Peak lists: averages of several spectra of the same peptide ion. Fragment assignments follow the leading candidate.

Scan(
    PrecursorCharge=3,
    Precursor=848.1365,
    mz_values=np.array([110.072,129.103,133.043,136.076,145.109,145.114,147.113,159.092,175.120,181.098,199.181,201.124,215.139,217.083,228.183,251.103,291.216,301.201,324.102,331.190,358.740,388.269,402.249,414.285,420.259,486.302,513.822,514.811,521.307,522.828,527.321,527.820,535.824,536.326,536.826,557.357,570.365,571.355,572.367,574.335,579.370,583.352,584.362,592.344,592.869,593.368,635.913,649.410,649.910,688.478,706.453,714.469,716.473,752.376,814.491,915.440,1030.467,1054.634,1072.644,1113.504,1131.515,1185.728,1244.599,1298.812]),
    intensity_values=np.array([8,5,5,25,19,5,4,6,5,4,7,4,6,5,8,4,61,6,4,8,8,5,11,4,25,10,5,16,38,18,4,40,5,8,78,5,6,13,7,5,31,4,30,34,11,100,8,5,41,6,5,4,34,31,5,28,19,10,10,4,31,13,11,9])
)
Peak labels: y1 = 291.216, y2 = 420.259, y3 = 521.307, y4 = 592.344, y5 = 752.376, y6 = 915.440, y7 = 1030.467, y8 = 1131.515, y9 = 1244.599, b1 = 331.190, b3 = 716.473, b3^2 = 358.740, b6^2 = 486.302, b7 = 1072.644, b7^2 = 536.826, b8 = 1185.728, b8^2 = 593.368, b9 = 1298.812, b9^2 = 649.910, b10^2 = 706.453, b12^2 = 814.491, y2-H2O = 402.249, y4-H2O = 574.335, y8-H2O = 1113.504, b7-H2O = 1054.634, b7-H2O^2 = 527.820, b8-H2O^2 = 584.362, a3 = 688.478, int. TL = 215.139, int. TD = 217.083, int. YC[Carbamidomethyl] = 324.102, int. PTGTLL = 583.352, imm(C(cam)) = 133.043, imm(Y) = 136.076, imm(W) = 159.092, tag ion = 145.109
Ranking: {"[iTRAQ4plex]-WLK[iTRAQ4plex]PTGTLLITDYC[Carbamidomethyl]ATEK[iTRAQ4plex]": "99%"}
Modifications: an iTRAQ 4-plex tag on the N-terminus, an iTRAQ 4-plex tag on K3, carbamidomethylation on C14 and an iTRAQ 4-plex tag on K18 | Elemental formula: C108[13C]9H188N25[15N]3O32S | Monoisotopic mass: 2541.3878 Da | Order taken from the database: L2-K3, P4-G6

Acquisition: Source species: Plasmodium falciparum. MS2 fragmentation method: HCD.